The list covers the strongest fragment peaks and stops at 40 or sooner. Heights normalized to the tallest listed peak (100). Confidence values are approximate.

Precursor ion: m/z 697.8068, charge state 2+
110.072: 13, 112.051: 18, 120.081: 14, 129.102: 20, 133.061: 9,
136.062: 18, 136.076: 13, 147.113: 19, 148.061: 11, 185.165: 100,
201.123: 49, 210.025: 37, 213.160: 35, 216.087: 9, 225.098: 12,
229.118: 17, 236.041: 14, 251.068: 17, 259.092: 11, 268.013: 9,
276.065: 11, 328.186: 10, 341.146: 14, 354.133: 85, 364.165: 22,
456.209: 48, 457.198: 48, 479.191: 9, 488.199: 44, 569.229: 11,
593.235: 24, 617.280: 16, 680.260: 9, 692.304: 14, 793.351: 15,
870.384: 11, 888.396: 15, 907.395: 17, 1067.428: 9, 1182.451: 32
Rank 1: LVDC(cam)NTVNDGC(cam)K
Posterior probability: 0.99
Could also be: none
Modifications: carbamidomethylation on C4 and carbamidomethylation on C11; Monoisotopic mass: 1393.5966 Da; Precursor error: +1.8 ppm; Matched intensity: 36%; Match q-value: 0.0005; Protein: Peptidase C1A papain C-terminal domain-containing protein (PLOB_00012092, A0ABN8QYH8); Species: Porites lobata; Peptide ends: one end was not made by the enzyme; Order not shown by the fragments: L1-V2, G10-C11
Identified fragments: 185.17 -> a2+, 213.16 -> b2+, 1182.45 -> y10+, 593.24 -> y5+, 364.17 -> y3+, 129.10 -> y1-H2O+, 147.11 -> y1+, 907.40 -> y8+, 793.35 -> y7+, 692.30 -> y6+, 328.19 -> b3+, 479.19 -> y4+, 1067.43 -> y9+

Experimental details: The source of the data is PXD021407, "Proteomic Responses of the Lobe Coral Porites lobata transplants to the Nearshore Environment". The biological source of the sample is Porites lobata. Conditions of this sample: material: coral fragment; extract: host S9 post-mitochondrial protein fraction, tryptic digest. The proteins had been digested by trypsin. Mass spectrometer: Q Exactive. Fragmentation method: HCD.